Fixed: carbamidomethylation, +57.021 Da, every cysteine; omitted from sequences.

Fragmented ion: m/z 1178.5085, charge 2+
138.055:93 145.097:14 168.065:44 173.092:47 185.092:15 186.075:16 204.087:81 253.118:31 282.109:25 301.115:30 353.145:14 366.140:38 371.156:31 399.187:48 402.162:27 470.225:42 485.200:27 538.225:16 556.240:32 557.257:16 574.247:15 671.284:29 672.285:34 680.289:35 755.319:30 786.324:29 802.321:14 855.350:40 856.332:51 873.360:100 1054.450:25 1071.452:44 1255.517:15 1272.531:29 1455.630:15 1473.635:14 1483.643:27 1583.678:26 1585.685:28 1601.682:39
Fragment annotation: y(2) +AY 253.118; y(8) 755.319; y(15) 1483.643; b(4) 399.187; b(5) +A 470.225; b(6) +S 557.257; b(7) +D 672.285; b(8) +N 786.324; b(9) +S 873.360; b(11) +PT 1071.452; b(13) +SN 1272.531; b(16) +SLE 1601.682; y(7)-H2O 680.289; b(9)-H2O 855.350; b(9)-NH3 856.332; b(13)-NH3 1255.517; b(15)-NH3 1455.630; b(16)-H2O 1583.678; TA-CO internal 145.097; TA internal 173.092; SP internal 185.092; GGAD internal 301.115
Best candidate: APTEASDNSPTSNSLEGGADTTAY
Chance of being right: 90%
Modifications: none
Molecular formula: C95H146N26O44
Theoretical neutral mass: 2354.9986 Da
Mass error: +1.6 ppm
Matched intensity: 57%
Protein's organism: Mus musculus
Peptide ends: one end was not made by the enzyme

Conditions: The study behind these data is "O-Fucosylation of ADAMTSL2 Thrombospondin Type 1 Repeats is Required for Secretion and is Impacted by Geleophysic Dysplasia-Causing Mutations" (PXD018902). Sample from Mus musculus. Sample conditions: strain: HEK293T (expression host); material: purified recombinant ADAMTSL2-Myc-6xHis protein. Digestion was done with chymotrypsin. Tandem mass spectra were obtained on Q Exactive by means of HCD fragmentation.